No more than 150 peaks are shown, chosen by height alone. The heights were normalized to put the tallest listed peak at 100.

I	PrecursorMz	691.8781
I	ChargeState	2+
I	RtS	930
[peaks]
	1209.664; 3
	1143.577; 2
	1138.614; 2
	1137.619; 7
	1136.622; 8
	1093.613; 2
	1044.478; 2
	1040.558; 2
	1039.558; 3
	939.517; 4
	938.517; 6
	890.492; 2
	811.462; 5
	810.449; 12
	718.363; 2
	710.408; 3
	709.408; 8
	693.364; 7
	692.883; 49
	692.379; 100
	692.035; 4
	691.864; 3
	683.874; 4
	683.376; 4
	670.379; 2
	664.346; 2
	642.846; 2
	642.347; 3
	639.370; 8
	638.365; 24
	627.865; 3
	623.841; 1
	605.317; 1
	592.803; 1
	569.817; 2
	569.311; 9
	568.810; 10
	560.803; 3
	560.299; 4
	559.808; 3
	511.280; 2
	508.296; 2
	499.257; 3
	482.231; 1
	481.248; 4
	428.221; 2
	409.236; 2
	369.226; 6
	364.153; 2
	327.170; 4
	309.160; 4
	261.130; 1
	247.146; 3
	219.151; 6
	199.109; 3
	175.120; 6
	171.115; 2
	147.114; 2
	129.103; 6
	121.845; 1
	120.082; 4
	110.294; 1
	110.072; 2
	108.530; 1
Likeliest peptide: VFPTQTAPTAPPR [almost certain, 99%]
Monoisotopic mass: 1381.7354 Da
Precursor error: +4.5 ppm
Matched intensity: 45%
Bond coverage: 9 of 12
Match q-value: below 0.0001
Species: Acididesulfobacillus acetoxydans
Precursor neutral mass: 1381.742 Da
Peak labels: 638.365 is y6 | 810.449 is y8 | 568.810 is y11++ | 569.311 is y11++ 13C | 1136.622 is y11 | 639.370 is y6 13C | 709.408 is y7 | 1137.619 is y11 13C | 938.517 is y9 | 175.120 is y1 | 369.226 is y3 | 219.151 is a2 | 560.299 is y11-NH3++ | 683.376 is precursor-NH3++ | 327.170 is internal PTQ | 683.874 is precursor-NH3++ 13C | 120.082 is F immonium | 939.517 is y9 13C | 309.160 is internal PTQ-H2O | 1039.558 is y10 | 710.408 is y7 13C | 499.257 is internal PTQTA | 559.808 is y11-H2O++ | 642.347 is y12++ | 199.109 is internal PT | 247.146 is b2 | 560.803 is y11-NH3++ 13C | 171.115 is internal PT-CO | 428.221 is internal PTQT | 1040.558 is y10 13C | 642.846 is y12++ 13C | 511.280 is y10-H2O++ | 569.817 is y11++ 13C2 | 1138.614 is y11 13C2

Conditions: Species: Acididesulfobacillus acetoxydans. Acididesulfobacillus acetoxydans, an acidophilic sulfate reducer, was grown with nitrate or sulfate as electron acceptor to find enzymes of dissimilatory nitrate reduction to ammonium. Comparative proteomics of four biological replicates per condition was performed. Recorded for this sample: strain: DSM 29876; material: cells; medium: anoxic basal medium with glycerol and yeast extract; time: mid-exponential phase; treatment: nitrate as electron acceptor (20 mM nitrate). Protease: trypsin. Fragmentation by HCD; spectra measured on Orbitrap Exploris 480.